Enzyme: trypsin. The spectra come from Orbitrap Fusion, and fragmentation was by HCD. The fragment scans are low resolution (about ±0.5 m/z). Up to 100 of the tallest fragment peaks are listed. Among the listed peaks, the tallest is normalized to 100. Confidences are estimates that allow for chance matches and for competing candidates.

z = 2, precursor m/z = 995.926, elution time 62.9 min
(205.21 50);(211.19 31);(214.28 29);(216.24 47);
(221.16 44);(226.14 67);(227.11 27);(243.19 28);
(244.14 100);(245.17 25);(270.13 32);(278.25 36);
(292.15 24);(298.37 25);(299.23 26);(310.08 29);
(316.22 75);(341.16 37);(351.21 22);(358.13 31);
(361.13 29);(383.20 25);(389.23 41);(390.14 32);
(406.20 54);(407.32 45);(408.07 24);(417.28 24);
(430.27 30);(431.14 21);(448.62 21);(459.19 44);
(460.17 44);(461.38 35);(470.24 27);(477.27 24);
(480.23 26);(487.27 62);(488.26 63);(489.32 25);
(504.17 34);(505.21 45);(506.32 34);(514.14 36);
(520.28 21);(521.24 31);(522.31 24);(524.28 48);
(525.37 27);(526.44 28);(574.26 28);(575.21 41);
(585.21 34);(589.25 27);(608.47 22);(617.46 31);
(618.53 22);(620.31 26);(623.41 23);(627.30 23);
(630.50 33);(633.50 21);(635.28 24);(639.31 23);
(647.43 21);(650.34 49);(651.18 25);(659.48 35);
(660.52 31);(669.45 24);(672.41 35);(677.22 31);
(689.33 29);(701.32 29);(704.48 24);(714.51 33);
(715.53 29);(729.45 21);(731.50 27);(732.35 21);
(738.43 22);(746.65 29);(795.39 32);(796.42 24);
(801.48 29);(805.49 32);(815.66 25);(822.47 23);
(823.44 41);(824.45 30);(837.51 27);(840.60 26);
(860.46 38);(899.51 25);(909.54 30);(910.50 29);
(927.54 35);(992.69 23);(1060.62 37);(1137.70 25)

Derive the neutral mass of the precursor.
With 1.00728 as the proton mass, (m/z − 1.00728) × 2 = 1989.837 Da.

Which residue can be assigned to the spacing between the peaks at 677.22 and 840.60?
The interval measures 163.38 and matches tyrosine (Y), residue mass 163.06.

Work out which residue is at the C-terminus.
The residue is tryptophan (W).

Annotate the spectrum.
488.26 b5-17, 487.27 b5-18, 406.20 b4, 205.21 y1, 505.21 b5, 221.16 b2, 389.23 b4-17, 927.54 b9, 677.22 b7, 430.27 y3-18, 620.31 b6, 840.60 b8, 489.32 b5-17 isotope, 1137.70 b11, 292.15 b3, 477.27 a5, 822.47 b8-18

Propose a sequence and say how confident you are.
YGANVDGYSPIYNENEW, 99%

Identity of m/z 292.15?
m/z 292.15 is labelled b3, which refers to the first 3 residues (YGA), charge 1+.

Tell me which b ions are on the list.
b2, b3, b4, b5, b6, b7, b8, b9 and b11.

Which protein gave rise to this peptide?
Photosystem II 10 kDa polypeptide, chloroplastic (PSBR, P27202), residues 84 to 100.